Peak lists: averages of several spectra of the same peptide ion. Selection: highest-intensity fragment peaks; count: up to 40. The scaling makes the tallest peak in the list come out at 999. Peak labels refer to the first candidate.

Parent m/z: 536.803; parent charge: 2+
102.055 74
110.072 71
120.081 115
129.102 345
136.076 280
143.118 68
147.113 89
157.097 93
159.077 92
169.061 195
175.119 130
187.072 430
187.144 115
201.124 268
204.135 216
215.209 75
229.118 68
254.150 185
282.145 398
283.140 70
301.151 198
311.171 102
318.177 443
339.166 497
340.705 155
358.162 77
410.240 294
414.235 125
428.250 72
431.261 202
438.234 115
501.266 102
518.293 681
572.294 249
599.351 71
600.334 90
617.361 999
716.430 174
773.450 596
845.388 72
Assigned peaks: 147.113 y1 | 204.135 y2 | 318.177 y3 | 431.261 y4 | 518.293 y5 | 617.361 y6 | 716.430 y7 | 773.450 y8 | 187.072 b2 | 129.102 y1-H2O | 301.151 y3-NH3 | 414.235 y4-NH3 | 501.266 y5-NH3 | 599.351 y6-H2O | 600.334 y6-NH3 | 169.061 b2-H2O | 282.145 b3-H2O | 339.166 b4-H2O | 438.234 b5-H2O | 102.055 a1 | 159.077 a2 | 157.097 internal-GV | 201.124 internal-SL
Best candidate: EGLGVVSLNGK, very high
Modified residues: none; Elemental formula: C46H81N13O16; Monoisotopic mass: 1071.5924 Da; Matched intensity: 75%; Cleavages seen: 9 of 10; Protein: Citrate lyase subunit beta (citE, P0A9I1); Residues: 267-277; Taxon: Escherichia coli; Order taken from the database: E1-G2

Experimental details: This sample is of Escherichia coli origin. Ion dissociation was performed by HCD.